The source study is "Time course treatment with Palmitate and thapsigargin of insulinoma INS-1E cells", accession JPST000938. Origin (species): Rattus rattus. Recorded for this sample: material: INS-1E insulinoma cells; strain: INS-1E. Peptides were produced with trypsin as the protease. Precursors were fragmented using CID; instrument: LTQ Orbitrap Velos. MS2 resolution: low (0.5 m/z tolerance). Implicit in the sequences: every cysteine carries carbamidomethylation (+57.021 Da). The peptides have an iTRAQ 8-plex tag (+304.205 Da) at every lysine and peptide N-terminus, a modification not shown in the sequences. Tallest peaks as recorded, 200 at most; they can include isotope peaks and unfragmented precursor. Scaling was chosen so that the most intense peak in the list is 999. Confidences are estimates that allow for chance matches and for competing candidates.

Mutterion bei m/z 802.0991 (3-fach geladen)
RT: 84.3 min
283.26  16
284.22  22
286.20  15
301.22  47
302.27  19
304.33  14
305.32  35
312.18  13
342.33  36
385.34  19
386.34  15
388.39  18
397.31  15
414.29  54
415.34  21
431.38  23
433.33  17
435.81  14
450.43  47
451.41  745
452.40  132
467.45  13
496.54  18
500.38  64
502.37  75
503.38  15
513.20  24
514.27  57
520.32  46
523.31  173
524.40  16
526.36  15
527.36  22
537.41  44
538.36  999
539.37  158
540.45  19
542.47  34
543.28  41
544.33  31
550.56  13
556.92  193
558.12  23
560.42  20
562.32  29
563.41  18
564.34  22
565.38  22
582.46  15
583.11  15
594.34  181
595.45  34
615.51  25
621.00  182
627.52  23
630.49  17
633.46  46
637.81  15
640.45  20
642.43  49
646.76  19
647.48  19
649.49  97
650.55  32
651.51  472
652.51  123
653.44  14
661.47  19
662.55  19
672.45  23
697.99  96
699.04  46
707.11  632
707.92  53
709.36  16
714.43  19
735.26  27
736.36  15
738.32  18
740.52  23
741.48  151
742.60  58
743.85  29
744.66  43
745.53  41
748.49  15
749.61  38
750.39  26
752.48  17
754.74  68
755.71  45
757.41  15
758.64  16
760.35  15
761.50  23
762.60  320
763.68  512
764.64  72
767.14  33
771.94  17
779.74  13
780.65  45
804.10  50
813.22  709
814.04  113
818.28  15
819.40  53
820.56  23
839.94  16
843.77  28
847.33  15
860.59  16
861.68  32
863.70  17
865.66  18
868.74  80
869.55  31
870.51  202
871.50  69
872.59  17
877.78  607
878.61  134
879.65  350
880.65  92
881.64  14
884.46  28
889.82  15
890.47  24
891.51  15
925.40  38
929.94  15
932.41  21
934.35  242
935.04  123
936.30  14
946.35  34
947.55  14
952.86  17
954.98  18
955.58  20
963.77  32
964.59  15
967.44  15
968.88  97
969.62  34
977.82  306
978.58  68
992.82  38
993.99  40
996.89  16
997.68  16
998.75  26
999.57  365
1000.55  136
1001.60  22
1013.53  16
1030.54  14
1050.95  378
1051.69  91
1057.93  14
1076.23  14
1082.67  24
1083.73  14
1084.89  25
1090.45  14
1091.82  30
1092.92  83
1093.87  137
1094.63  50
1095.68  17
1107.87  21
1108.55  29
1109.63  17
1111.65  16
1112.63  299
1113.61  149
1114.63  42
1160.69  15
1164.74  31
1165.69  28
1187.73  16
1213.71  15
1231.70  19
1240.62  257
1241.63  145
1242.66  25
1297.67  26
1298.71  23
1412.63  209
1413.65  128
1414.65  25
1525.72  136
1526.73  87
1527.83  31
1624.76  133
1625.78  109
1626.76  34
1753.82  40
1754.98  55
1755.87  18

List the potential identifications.
1. W(+31.99)AFEELQGDLVELSK [fairly confident]

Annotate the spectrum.
y_1 451.41
y_1 13C 452.40
b_1 523.31
b_1 13C 524.40
y_2 538.36
y_2 13C 539.37
b_6++ 556.92
b_2 594.34
b_2 13C 595.45
b_7++ 621.00
y_3-H2O 633.46
b_8++ 649.49
y_3 651.51
y_3 13C 652.51
b_9-H2O++ 697.99
b_9++ 707.11
b_3 741.48
b_3 13C 742.60
b_10++ 763.68
y_4 780.65
b_11++ 813.22
y_5-H2O 861.68
b_12-H2O++ 868.74
b_4 870.51
b_4 13C 871.50
b_12++ 877.78
y_5 879.65
y_5 13C 880.65
b_13++ 934.35
b_14++ 977.82
y_6 992.82
b_5 999.57
b_5 13C 1000.55
y_7 1107.87
b_6 1112.63
b_6 13C 1113.61
y_8 1164.74
y_8 13C 1165.69
b_7 1240.62
b_7 13C 1241.63
b_8 1297.67
b_8 13C 1298.71
b_9 1412.63
b_9 13C 1413.65
b_10 1525.72
b_10 13C 1526.73
b_11 1624.76
b_11 13C 1625.78

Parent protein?
Pumilio homolog 3 (Pum3, Q562C7, Rattus norvegicus), residues 196 to 210 (other genes whose proteins hold it: 1).